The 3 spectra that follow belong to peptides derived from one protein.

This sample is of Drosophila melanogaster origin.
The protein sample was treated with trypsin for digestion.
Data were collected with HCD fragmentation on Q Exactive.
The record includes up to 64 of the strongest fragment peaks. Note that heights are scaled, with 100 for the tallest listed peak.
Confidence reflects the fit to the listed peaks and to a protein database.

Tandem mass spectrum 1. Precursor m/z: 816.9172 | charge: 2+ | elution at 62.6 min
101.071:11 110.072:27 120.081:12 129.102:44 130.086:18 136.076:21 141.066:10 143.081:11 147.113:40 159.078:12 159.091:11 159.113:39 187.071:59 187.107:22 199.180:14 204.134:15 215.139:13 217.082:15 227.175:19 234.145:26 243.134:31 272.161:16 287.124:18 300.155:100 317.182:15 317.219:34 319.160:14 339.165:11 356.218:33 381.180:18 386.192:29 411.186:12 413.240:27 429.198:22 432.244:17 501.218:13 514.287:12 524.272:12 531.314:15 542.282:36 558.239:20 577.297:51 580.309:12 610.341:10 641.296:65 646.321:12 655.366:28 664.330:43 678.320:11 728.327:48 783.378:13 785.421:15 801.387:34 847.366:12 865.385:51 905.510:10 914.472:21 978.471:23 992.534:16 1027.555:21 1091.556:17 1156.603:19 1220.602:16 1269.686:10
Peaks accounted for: y1 = 147.11, y2 = 234.15, y3 = 381.18, y5 = 641.30, y6 = 728.33, y7 = 865.39, y8 = 978.47, y9 = 1091.56, y10 = 1220.60, b2 = 187.07, b3 = 300.16, b4 = 413.24, b5 = 542.28, b6 = 655.37, b8 = 905.51, b9 = 992.53, y1-H2O = 129.10, y1-NH3 = 130.09, y3-CH4SO = 317.18, y5-CH4SO = 577.30, y6-CH4SO = 664.33, y7-CH4SO = 801.39, y8-CH4SO = 914.47, y9-CH4SO = 1027.56, y10-CH4SO = 1156.60, y11-CH4SO = 1269.69, b5-H2O = 524.27, a2 = 159.08, a3 = 272.16, a5 = 514.29, internal-IL-CO = 199.18, internal-EI-CO = 215.14, internal-IL = 227.18, internal-EI = 243.13, internal-EIL = 356.22, H immonium = 110.07, Y immonium = 136.08
Putative peptide: GEILELIHSPYM[Oxidation]SK (99%)

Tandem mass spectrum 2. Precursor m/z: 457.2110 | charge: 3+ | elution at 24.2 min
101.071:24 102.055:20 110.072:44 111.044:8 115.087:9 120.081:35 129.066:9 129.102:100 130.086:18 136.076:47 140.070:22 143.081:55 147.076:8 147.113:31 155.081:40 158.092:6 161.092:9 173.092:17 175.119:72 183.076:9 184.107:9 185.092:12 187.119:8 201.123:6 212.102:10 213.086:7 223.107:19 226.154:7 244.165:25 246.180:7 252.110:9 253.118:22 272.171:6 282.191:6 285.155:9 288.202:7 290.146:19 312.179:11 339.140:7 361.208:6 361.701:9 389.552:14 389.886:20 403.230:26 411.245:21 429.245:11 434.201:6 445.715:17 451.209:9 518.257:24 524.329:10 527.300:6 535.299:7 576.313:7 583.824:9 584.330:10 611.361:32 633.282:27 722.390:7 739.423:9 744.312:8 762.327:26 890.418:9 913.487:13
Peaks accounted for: y1 = 175.12, y2 = 290.15, y3 = 403.23, y4 = 518.26, y5 = 633.28, y6 = 762.33, y7 = 890.42, y7++ = 445.72, y1-NH3 = 158.09, y6-H2O = 744.31, b2-H2O = 212.10, b2-NH3 = 213.09, a1 = 101.07, precursor-H2O+++ = 451.21, E immonium = 102.06, Y immonium = 136.08
Putative peptide: QTSYKEDDLDR (99%)

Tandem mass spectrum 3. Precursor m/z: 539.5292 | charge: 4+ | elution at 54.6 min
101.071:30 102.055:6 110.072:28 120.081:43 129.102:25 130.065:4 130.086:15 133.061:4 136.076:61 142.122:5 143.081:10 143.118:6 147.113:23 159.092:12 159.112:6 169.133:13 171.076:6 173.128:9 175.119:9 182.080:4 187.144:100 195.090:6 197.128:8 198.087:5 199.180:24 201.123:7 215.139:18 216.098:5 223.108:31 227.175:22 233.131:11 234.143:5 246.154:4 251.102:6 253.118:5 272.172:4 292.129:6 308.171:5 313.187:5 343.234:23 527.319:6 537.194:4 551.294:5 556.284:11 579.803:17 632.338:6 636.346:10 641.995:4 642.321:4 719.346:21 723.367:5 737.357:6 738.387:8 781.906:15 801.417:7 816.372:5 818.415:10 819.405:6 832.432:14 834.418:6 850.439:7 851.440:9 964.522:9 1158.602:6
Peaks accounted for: y1 = 147.11, y3 = 343.23, y7 = 851.44, y8 = 964.52, y9++ = 551.29, y10 = 1158.60, y10++ = 579.80, y11++ = 636.35, y13++ = 738.39, y14++ = 781.91, b2 = 215.14, y1-H2O = 129.10, y1-NH3 = 130.09, y7-NH3 = 834.42, b2-H2O = 197.13, a2 = 187.14, internal-GH = 195.09, internal-QS-H2O = 198.09, internal-QS = 216.10, internal-SY-CO = 223.11, internal-SY = 251.10, internal-SGF = 292.13, internal-IGH = 308.17, Q immonium = 101.07, E immonium = 102.06, H immonium = 110.07, F immonium = 120.08, Y immonium = 136.08
Putative peptide: TLQSYSGFIGHLQNHEPVK (99%)

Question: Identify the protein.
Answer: Zinc finger protein ZIPIC (ZIPIC, Q9VAB8).

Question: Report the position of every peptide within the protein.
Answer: GEILELIHSPYMSK (73-86), QTSYKEDDLDR (90-100), TLQSYSGFIGHLQNHEPVK (292-310).

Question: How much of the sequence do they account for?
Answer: 44 out of 457 residues (10%).